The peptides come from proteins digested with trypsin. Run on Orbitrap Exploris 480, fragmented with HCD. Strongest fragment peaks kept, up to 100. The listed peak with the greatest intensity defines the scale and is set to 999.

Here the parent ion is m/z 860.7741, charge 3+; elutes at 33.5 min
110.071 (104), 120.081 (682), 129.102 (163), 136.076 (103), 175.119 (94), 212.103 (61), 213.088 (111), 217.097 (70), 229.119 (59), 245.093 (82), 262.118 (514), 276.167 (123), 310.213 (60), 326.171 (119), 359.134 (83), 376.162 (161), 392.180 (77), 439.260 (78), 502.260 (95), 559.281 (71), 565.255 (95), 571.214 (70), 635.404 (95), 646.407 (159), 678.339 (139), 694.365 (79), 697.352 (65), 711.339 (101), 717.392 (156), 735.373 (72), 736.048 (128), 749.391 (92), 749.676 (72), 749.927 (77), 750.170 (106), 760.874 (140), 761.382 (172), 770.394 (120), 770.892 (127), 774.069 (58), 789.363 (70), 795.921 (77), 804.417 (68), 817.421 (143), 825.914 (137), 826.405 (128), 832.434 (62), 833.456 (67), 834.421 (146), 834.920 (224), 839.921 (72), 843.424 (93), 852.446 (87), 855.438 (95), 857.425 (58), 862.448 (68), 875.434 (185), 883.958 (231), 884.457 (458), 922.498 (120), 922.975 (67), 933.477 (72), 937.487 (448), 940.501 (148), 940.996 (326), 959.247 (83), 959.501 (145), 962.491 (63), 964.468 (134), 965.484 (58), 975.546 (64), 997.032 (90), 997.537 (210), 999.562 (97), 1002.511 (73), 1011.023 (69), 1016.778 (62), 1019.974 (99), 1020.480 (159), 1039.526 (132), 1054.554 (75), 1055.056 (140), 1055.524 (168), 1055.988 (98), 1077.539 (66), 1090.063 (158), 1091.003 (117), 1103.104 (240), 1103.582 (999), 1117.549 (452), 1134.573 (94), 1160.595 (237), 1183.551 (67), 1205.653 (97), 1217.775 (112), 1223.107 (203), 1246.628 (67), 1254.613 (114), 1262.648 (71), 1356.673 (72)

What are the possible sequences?
1. FNNPDLLVQALTHPSTDSKPETR, 99%

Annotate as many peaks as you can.
m/z 110.071: imm H
m/z 120.081: imm F
m/z 175.119: y1+
m/z 245.093: b2-NH3+
m/z 262.118: b2+
m/z 276.167: y2+
m/z 326.171: int PDL
m/z 359.134: b3-NH3+
m/z 376.162: b3+
m/z 502.260: y4+
m/z 559.281: y10++
m/z 571.214: b5-NH3+
m/z 678.339: y12++
m/z 717.392: y6+
m/z 761.382: y14-H2O++
m/z 770.394: y14++
m/z 770.892: y14++ iso1
m/z 825.914: y15-NH3++
m/z 834.421: y15++
m/z 834.920: y15++ iso1
m/z 875.434: y16-NH3++
m/z 883.958: y16++
m/z 884.457: y16++ iso1
m/z 933.477: y8+
m/z 940.501: y17++
m/z 940.996: y17++ iso1
m/z 997.032: y18++
m/z 997.537: y18++ iso1
m/z 1020.480: y9+
m/z 1054.554: y19++
m/z 1055.056: y19++ iso1
m/z 1117.549: y10+
m/z 1254.613: y11+